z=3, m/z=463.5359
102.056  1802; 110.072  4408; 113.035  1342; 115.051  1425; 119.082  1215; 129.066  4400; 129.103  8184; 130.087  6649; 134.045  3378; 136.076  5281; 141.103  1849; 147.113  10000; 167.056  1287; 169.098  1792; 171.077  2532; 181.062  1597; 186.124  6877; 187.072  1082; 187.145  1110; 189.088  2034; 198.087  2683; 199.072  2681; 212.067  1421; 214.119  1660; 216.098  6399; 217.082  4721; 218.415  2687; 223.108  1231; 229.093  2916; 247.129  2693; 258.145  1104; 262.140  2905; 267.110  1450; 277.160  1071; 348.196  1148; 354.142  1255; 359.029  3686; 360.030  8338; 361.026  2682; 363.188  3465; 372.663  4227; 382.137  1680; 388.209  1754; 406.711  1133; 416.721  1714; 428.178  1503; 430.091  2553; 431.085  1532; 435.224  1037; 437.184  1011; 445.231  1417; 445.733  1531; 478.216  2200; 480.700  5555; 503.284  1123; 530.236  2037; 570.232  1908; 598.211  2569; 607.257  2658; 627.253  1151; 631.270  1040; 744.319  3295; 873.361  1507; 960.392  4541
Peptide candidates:
#1 TNNVSEHEDTDK (0.99)
Modifications: none
Molecular formula: C54H85N17O26
Matched intensity: 46%
Bonds covered: 10 of 11
Protein: Coatomer subunit beta (COPB1, P53618)
Precursor neutral mass: 1387.586 Da
Annotation: {"imm. E": 102.056, "imm. H": 110.072, "y1-H2O": 129.103, "y1-NH3": 130.087, "y1": 147.113, "b2-H2O": 198.087, "b2-NH3": 199.072, "b2": 216.098, "y2": 262.140, "internal-SEH": 354.142, "y3": 363.188, "y6++": 372.663, "internal-HED": 382.137, "y7-H2O++": 428.178, "y7++": 437.184, "y4": 478.216, "y8++": 480.700, "y9++": 530.236, "y5": 607.257, "y6": 744.319, "y7": 873.361, "y8": 960.392}

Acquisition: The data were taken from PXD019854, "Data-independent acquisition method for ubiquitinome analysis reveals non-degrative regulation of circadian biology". The material is from Homo sapiens. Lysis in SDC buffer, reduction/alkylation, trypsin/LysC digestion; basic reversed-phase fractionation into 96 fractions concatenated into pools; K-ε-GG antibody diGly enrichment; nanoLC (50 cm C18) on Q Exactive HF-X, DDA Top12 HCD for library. Conditions of this sample: strain: U2OS; material: cells; treatment: MG132 (proteasome inhibitor); dose: 10 µM; time: 4 h; medium: DMEM with 10% fetal bovine serum; extract: diGly (K-ε-GG) antibody enrichment; fraction: pool P2. enzyme=trypsin. The experiment used HCD for fragmentation.